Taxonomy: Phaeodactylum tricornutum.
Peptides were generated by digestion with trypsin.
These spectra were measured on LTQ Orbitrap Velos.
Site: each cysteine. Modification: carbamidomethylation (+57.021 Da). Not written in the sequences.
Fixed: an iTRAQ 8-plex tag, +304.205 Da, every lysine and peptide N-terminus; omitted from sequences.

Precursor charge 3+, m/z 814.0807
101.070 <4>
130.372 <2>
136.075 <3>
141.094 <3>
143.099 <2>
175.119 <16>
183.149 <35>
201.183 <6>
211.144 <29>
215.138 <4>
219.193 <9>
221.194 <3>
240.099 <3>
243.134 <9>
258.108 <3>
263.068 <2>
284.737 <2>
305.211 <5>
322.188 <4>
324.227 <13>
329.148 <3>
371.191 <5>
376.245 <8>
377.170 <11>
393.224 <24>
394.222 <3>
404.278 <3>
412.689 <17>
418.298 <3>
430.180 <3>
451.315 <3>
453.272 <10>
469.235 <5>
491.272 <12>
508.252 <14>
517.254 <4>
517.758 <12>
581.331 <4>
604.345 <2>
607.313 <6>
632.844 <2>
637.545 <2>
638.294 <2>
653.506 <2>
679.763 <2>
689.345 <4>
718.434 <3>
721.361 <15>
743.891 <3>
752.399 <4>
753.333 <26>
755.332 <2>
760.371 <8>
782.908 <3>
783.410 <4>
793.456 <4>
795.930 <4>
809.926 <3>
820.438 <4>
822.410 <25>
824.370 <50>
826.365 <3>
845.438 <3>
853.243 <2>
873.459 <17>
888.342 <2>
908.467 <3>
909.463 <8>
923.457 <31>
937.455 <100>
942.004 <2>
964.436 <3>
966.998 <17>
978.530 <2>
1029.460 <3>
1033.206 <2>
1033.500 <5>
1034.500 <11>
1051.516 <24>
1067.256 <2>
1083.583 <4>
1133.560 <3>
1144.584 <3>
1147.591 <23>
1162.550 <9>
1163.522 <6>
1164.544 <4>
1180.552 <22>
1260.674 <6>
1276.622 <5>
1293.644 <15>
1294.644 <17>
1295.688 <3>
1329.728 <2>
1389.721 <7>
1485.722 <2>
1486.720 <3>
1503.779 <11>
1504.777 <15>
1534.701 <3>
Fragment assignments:
m/z 175.119: y_1 +R
m/z 322.188: y_2 +F
m/z 393.224: y_3 +A
m/z 508.252: y_4 +D
m/z 607.313: y_5 +V
m/z 721.361: y_6 +N
m/z 822.410: y_7 +T
m/z 923.457: y_8 +T
m/z 1051.516: y_9 +Q
m/z 1180.552: y_10 +E
m/z 1293.644: y_11 +L
m/z 1503.779: y_13 +PI
m/z 752.399: y_13++
m/z 376.245: b_1 +A
m/z 491.272: b_2 +D
m/z 753.333: b_4 +M(+15.99)D
m/z 824.370: b_5 +A
m/z 937.455: b_6 +L
m/z 1034.500: b_7 +P
m/z 1147.591: b_8 +I
m/z 1260.674: b_9 +L
m/z 1389.721: b_10 +E
m/z 1033.500: y_9-H2O
m/z 517.254: y_9-H2O++
m/z 517.758: y_9-NH3++
m/z 1162.550: y_10-H2O
m/z 1163.522: y_10-NH3
m/z 1276.622: y_11-NH3
m/z 743.891: y_13-NH3++
m/z 760.371: b_5-CH4SO
m/z 873.459: b_6-CH4SO
m/z 909.463: a_6
m/z 183.149: int LP-CO
m/z 211.144: int LP
m/z 215.138: int LE-CO
m/z 240.099: int EQ-H2O
m/z 243.134: int LE
m/z 258.108: int EQ
m/z 263.068: int DM(+15.99)
m/z 324.227: int LPI
m/z 371.191: int LEQ
m/z 453.272: int PILE
m/z 581.331: int PILEQ
m/z 101.070: imm Q
m/z 305.211: whole tag
m/z 1294.644: y_11 M+1
m/z 1504.777: y_13 M+1
Putative IDs:
- ADM(+15.99)DALPILEQTTNVDAFR	near certain
Monoisotopic mass: 2439.2258 Da | Error: -2.3 ppm | Bonds covered: 17 of 18 | Source protein: Peptidase M20 dimerisation domain-containing protein (PTTT1_LOCUS24389, A0A8J9X2R5) | Precursor neutral mass: 2439.220 Da